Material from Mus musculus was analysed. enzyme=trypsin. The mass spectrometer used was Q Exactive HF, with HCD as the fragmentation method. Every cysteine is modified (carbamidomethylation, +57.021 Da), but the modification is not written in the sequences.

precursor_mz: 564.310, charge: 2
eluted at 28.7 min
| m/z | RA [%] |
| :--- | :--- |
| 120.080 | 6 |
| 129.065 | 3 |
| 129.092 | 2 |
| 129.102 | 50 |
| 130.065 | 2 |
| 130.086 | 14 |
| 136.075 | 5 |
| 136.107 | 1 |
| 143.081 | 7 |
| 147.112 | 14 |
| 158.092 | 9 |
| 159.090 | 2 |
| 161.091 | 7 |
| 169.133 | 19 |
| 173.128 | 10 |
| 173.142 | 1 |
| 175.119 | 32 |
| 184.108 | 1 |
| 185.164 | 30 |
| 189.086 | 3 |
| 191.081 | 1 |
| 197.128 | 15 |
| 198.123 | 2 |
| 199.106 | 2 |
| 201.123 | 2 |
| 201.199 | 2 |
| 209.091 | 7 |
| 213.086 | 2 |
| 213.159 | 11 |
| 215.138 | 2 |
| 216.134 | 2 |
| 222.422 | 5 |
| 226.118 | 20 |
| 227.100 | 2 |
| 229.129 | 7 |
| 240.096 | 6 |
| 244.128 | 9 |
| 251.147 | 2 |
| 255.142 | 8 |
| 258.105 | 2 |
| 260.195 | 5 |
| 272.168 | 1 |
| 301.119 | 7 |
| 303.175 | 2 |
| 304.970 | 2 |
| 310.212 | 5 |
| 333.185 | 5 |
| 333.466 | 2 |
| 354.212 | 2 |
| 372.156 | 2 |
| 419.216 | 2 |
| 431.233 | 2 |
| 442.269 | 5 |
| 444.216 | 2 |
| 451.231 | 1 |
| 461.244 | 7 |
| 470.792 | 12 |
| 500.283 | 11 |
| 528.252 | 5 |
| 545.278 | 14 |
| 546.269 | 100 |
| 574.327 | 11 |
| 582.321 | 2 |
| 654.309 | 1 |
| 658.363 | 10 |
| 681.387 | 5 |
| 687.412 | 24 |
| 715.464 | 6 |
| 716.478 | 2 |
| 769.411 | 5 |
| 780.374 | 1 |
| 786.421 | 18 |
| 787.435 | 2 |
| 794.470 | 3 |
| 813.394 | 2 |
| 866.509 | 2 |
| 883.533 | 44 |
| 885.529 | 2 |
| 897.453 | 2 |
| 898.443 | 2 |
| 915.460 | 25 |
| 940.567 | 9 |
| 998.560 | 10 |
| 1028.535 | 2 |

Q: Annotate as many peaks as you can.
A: [(175.12, "y1"), (303.18, "y2"), (431.23, "y3"), (545.28, "y4"), (658.36, "y5"), (786.42, "y6"), (915.46, "y7"), (1028.54, "y8"), (213.16, "b2"), (158.09, "y1-NH3"), (528.25, "y4-NH3"), (897.45, "y7-H2O"), (898.44, "y7-NH3"), (185.16, "a2")]

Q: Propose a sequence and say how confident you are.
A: VLEQLNQQR, 99%
Another precursor seems to contribute: KDPVLLQGTR/2 at m/z 563.83, with b2 244.13, y3 333.19, y4 461.24, y5 574.33, y6 687.41, b7 794.47, y8 883.53, y9 998.56